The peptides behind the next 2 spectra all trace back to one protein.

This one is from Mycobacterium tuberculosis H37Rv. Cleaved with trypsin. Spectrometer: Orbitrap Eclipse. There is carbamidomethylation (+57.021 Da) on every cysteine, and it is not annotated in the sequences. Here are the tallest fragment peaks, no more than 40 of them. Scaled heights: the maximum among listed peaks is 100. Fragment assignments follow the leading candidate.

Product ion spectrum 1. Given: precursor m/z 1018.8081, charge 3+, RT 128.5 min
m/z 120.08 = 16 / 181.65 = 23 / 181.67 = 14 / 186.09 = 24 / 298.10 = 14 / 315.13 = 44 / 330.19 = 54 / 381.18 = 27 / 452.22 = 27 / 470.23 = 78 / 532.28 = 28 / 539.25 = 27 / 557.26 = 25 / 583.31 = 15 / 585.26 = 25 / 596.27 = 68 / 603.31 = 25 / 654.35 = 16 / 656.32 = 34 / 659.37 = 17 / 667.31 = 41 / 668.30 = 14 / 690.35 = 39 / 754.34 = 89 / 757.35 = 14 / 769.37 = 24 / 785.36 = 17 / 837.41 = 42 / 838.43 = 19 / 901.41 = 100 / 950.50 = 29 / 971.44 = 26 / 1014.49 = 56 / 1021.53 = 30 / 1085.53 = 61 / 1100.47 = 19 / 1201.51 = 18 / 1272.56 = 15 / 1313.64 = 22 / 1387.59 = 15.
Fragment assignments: 381.18: y3 +M(ox)SK, 452.22: y4 +A, 539.25: y5 +S, 596.27: y6 +G, 667.31: y7 +A, 754.34: y8 +S, 901.41: y9 +F, 1014.49: y10 +L, 1085.53: y11 +A, 1313.64: y13 +DI, 186.09: b2 +GQ, 315.13: b3 +E, 557.26: b5 +IE, 656.32: b6 +V, 785.36: b7 +E, 971.44: b9 +DA, 1100.47: b10 +E, 1272.56: b12 +TA, 1387.59: b13 +D, 532.28: y6-CH4SO, 603.31: y7-CH4SO, 690.35: y8-CH4SO, 837.41: y9-CH4SO, 950.50: y10-CH4SO, 1021.53: y11-CH4SO, 298.10: b3-NH3, 470.23: internal-PSGLD, 583.31: internal-PSGLDI, 120.08: imm. F
Suggested sequence: GQEIEVEDAETADPSGLDIALFSAGSAM(ox)SK
Confidence: 0.99

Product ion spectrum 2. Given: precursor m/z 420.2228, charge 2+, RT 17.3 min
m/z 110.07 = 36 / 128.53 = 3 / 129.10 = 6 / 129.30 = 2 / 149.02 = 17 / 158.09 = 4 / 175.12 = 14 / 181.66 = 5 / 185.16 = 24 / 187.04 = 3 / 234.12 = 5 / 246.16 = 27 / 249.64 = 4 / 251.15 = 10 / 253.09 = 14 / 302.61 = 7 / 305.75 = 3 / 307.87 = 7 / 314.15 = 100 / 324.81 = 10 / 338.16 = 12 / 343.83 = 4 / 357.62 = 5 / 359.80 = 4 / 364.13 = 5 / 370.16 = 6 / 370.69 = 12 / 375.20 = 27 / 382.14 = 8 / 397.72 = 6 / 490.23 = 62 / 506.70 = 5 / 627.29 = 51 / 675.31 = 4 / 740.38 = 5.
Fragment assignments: 175.12: y1 +R, 246.16: y2 +A, 375.20: y3 +E, 490.23: y4 +D, 627.29: y5 +H, 314.15: y5++, 740.38: y6 +L, 370.69: y6++, 158.09: y1-NH3, 185.16: a2, 251.15: internal-LH, 253.09: internal-HD, 364.13: internal-HDE-H2O, 382.14: internal-HDE, 110.07: imm. H
Suggested sequence: VLHDEAR
Confidence: 0.99

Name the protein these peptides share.
Aspartate-semialdehyde dehydrogenase (asd, P9WNX5).

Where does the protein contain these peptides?
GQEIEVEDAETADPSGLDIALFSAGSAMSK (49-78), VLHDEAR (141-147).

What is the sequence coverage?
Of the 345 residues in the protein, the peptides cover 37, or 11%.